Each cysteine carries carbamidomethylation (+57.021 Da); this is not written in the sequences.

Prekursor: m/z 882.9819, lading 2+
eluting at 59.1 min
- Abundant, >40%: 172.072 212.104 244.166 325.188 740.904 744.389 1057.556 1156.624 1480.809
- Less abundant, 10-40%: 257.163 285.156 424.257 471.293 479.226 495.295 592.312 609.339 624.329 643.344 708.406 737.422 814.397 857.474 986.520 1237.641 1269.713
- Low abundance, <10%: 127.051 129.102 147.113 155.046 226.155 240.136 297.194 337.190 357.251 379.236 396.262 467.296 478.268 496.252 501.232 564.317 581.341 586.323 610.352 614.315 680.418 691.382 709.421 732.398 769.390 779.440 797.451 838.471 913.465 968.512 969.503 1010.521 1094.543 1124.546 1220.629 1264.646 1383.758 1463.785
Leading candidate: GNIPNIVAELTGDNIPK - 99%
PTMs: none
Formula: C77H129N21O26
Matched intensity: 85%
Source protein: Neuroendocrine protein 7B2 (SCG5, P05408)
Species: Homo sapiens
Neutral mass: 1763.949 Da
Order not fixed by the main ion series: G1-N2
Annotated peaks:
y1-18: 129.102
y1: 147.113
b2-17: 155.046
b2: 172.072
int PN: 212.104
y2-18: 226.155
y2: 244.166
a3: 257.163
b3: 285.156
int NIP: 325.188
y3: 357.251
int PNIV: 424.257
y4: 471.293
b5-17: 479.226
int PNIVA: 495.295
b5: 496.252
a6: 581.341
y5: 586.323
b6-17: 592.312
b6: 609.339
y6: 643.344
b7-17: 691.382
b7: 708.406
y14-17^2: 732.398
y14^2: 740.904
y7: 744.389
b8: 779.440
y15^2: 797.451
y8: 857.474
y9-18: 968.512
y9-17: 969.503
y9: 986.520
y10: 1057.556
y11: 1156.624
y12: 1269.713
y13: 1383.758
y14-17: 1463.785
y14: 1480.809

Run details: Derived from Homo sapiens. The peptide ions were fragmented by HCD.